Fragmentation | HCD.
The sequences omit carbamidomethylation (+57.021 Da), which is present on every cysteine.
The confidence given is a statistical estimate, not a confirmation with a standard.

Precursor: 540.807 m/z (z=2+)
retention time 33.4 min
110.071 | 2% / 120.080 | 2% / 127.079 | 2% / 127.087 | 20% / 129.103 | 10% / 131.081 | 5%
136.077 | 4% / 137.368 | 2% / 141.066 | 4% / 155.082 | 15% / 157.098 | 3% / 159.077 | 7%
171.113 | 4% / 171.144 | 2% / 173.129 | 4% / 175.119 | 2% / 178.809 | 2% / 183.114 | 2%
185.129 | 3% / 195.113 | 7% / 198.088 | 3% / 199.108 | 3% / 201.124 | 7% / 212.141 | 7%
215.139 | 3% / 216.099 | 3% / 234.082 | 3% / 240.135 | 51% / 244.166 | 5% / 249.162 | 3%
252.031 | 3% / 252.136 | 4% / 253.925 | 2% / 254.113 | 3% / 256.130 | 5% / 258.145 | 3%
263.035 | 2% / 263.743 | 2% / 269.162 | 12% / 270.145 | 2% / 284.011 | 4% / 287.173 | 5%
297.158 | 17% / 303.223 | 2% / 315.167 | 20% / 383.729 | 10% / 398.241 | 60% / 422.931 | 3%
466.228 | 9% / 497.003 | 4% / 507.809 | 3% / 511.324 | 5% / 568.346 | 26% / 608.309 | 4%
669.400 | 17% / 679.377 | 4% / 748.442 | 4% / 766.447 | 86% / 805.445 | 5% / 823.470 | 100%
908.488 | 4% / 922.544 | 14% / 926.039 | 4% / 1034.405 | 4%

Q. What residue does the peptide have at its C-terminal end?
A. Lysine, K.

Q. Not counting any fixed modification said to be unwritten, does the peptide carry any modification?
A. No, nothing to report.

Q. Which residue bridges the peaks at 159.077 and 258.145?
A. Observed difference: 99.068. Matching residue: valine (V). Residue mass: 99.068.

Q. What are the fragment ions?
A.
y2+	244.17
y4+	398.24
y5+	511.32
y6+	568.35
y7+	669.40
y8+	766.45
y8++	383.73
y9+	823.47
y10+	922.54
b2+	159.08
b3+	258.15
b4+	315.17
y1-H2O+	129.10
y8-H2O+	748.44
b2-H2O+	141.07
b3-H2O+	240.14
b4-H2O+	297.16
a2+	131.08
a4+	287.17
GP-CO internal	127.09
GP internal	155.08
VG internal	157.10
GL internal	171.11
TV-CO internal	173.13
TV-H2O internal	183.11
PT internal	199.11
TV internal	201.12
PGP internal	252.14
GPT internal	256.13

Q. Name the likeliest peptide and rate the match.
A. GTVGPTGLPGPK [99%]

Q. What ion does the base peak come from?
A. Peak m/z 823.470 -> y9+: the last 9 residues (GPTGLPGPK), charge 1+.

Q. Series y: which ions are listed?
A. y2, y4, y5, y6, y7, y8, y9 and y10.

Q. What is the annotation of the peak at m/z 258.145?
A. For m/z 258.145, the assignment is b3+: the first 3 residues (GTV), charge 1+.